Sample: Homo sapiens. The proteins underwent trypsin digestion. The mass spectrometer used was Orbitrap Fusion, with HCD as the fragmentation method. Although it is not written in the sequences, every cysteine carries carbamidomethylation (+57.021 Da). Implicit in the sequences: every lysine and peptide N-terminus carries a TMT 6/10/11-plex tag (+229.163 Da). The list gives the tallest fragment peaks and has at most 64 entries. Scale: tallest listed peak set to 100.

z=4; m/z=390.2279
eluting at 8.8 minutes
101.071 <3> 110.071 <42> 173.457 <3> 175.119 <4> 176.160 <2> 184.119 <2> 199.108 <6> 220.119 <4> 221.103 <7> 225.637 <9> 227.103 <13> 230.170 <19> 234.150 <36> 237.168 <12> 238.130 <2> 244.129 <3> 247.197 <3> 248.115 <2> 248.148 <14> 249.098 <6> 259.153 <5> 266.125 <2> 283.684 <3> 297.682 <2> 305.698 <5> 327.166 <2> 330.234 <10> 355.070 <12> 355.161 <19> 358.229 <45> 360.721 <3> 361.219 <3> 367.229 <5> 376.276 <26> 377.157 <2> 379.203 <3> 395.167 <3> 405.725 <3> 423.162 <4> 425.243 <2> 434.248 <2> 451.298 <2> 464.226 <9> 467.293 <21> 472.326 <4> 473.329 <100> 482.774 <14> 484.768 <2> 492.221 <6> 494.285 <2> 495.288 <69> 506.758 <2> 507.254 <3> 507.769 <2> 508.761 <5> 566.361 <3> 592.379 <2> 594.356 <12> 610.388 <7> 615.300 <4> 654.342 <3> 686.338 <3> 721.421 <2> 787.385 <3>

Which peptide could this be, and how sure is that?
QHVPEQHPK (very high, 99%)

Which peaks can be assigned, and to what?
473.33 is y2, 495.29 is b2, 358.23 is b1, 110.07 is imm. H, 376.28 is y1, 467.29 is a2, 355.16 is internal PEQ, 230.17 is tag ion, 248.15 is b2++, 482.77 is y6++, 227.10 is internal PE, 594.36 is b3, 237.17 is y2++, 330.23 is a1, 610.39 is y3, 199.11 is internal PE-CO, 492.22 is internal PEQH, 305.70 is y3++, 101.07 is imm. Q, 566.36 is a3, 395.17 is internal EQH, 434.25 is y5++, 721.42 is y4-NH3, 425.24 is y5-H2O++, 377.16 is internal EQH-H2O, 297.68 is b3++, 592.38 is y3-H2O, 238.13 is internal QH-CO, 266.13 is internal QH

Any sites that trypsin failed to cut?
Missed sites: 0.

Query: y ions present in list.
y1, y2, y3, y5 and y6.

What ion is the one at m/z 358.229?
The ion observed at m/z 358.229 is b1. It represents the first residue (Q), charge 1+.